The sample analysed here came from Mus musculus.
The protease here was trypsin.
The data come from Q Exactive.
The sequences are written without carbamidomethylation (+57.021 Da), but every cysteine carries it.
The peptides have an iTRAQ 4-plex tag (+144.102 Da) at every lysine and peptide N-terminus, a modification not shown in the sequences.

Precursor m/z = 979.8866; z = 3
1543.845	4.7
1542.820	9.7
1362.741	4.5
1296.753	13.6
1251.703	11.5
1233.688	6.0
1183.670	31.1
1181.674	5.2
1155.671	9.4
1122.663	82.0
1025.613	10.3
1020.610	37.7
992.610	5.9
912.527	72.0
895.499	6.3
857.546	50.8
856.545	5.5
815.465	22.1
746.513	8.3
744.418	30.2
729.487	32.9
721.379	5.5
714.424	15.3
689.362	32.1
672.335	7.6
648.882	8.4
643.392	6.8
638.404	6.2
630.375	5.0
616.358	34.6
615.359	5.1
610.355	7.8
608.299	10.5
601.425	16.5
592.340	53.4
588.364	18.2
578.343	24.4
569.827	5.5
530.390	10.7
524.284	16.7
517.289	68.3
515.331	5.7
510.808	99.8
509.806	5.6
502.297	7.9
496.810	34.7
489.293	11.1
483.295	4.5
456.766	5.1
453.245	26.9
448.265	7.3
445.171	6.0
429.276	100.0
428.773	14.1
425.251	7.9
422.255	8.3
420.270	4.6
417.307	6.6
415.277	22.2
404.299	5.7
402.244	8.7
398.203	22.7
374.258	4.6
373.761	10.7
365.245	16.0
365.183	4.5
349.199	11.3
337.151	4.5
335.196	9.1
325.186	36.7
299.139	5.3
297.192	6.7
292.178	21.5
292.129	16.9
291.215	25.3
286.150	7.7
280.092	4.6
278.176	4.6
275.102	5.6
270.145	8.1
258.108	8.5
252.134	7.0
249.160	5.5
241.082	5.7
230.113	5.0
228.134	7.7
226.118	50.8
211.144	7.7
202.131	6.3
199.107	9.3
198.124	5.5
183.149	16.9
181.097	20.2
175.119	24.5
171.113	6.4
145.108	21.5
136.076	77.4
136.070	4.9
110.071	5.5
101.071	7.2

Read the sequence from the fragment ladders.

With m/z 979.8866 and charge 3+, the precursor has a neutral mass of 2936.638 Da.

y-ion series, C-terminus onward, starting at 19.018 (water plus a proton):
y1 175.119: +156.101 = R
y3 402.244: +227.125 = a gap, perhaps A + R, or L/I + N, or Q + V
y4 515.331: +113.087 = L/I
y5 643.392: +128.061 = Q
y6 714.424: +71.032 = A
y7 815.465: +101.041 = T
y8 912.527: +97.062 = P
y9 1025.613: +113.086 = L/I
y10 1122.663: +97.050 = P
y11 1251.703: +129.040 = E
y13 1542.820: +291.117 = a gap, perhaps Q + Y
Mass difference, last y ion to MH+: 1394.83 = a stretch of undetermined residues

b series, reading in from the N-terminus, initial value a proton (1.007):
b1 417.307: +416.300 = K(+144.10) with the terminal +144.10
b2 530.390: +113.083 = L/I
b3 601.425: +71.035 = A
b4 729.487: +128.062 = Q
b5 857.546: +128.059 = Q
b6 1020.610: +163.064 = Y
b7 1183.670: +163.060 = Y
b8 1296.753: +113.083 = L/I

b 1296.753 plus y 1542.820 differs from the neutral mass plus two protons by 99.08 = V

Sequence with mass gaps: KLAQQYYLV[291.117 Da]EPLPTAQL[227.125 Da]R. L is written for L/I.

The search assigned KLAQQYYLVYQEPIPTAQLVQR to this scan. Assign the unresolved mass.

- YQ: calculated 291.122, observed 291.117
- VQ: calculated 227.127, observed 227.125
Its calculated mass is 2936.637 Da, and the precursor gives 2936.638.

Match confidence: secure
Labelled peaks:
175.119  y1
402.244  y3
515.331  y4
643.392  y5
714.424  y6
815.465  y7
912.527  y8
456.766  y8++
1025.613  y9
1122.663  y10
1251.703  y11
1542.820  y13
417.307  b1
530.390  b2
601.425  b3
729.487  b4
365.245  b4++
857.546  b5
429.276  b5++
1020.610  b6
510.808  b6++
1183.670  b7
592.340  b7++
1296.753  b8
648.882  b8++
286.150  y2-NH3
349.199  y6-NH3++
895.499  y8-NH3
1233.688  y11-H2O
1362.741  y12-NH3
420.270  b5-H2O++
502.297  b6-NH3++
992.610  a6
1155.671  a7
171.113  internal PT-CO
181.097  internal PT-H2O
183.149  internal PI-CO
199.107  internal PT
211.144  internal PI
228.134  internal VQ
230.113  internal QE-CO
252.134  internal PTA-H2O
258.108  internal QE
270.145  internal PTA
292.129  internal QY
398.203  internal PTAQ
610.355  internal PTAQLV
101.071  imm(Q)
136.076  imm(Y)
145.108  tag ion